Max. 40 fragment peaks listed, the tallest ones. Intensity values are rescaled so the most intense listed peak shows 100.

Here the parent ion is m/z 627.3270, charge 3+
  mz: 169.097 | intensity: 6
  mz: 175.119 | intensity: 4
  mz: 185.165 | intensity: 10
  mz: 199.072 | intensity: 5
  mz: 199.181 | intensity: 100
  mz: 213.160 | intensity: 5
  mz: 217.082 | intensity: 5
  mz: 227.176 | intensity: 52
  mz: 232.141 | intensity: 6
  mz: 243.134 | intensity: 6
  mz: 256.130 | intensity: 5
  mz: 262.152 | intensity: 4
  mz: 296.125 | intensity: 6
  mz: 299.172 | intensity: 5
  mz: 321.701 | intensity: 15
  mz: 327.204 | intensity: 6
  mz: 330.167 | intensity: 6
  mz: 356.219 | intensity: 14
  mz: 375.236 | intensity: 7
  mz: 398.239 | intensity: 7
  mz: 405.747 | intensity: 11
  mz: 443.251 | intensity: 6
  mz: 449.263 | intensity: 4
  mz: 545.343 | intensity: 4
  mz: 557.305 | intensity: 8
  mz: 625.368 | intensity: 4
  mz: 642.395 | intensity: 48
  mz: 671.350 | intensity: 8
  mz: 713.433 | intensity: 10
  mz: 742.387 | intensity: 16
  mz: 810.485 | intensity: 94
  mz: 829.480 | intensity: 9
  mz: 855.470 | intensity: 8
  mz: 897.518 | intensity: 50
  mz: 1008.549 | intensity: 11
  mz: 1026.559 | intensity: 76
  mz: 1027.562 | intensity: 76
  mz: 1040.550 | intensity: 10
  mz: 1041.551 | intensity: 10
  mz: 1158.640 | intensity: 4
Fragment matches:
ion	m/z
y8	829.48
y11	1158.64
y3-NH3	330.17
y10-NH3	1040.55
y10-NH3+i	1041.55
Sequence: (+42.01)-ATSGTYVTEVPLKGSAEK (60%); alternatively other (40%)
Another precursor seems to contribute: LIESPAPGIISR, charge 2, m/z 626.87; its peaks: y1 175.12, b2 227.18, y2 262.15, b3 356.22, y3 375.24, b4 443.25, y5 545.34, y6 642.40, y7 713.43, y8 810.49, y9 897.52, y10 1026.56

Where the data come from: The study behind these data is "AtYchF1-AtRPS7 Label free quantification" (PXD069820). The biological material was derived from Arabidopsis thaliana. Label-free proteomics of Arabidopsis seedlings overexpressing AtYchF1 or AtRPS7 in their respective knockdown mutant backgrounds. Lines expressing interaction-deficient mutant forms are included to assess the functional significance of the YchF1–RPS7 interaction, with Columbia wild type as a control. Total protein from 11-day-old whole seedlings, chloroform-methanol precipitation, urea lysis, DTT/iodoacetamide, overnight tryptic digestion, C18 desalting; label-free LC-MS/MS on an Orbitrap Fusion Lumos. enzyme=trypsin. Spectra were acquired by HCD fragmentation; the instrument was Orbitrap Fusion Lumos.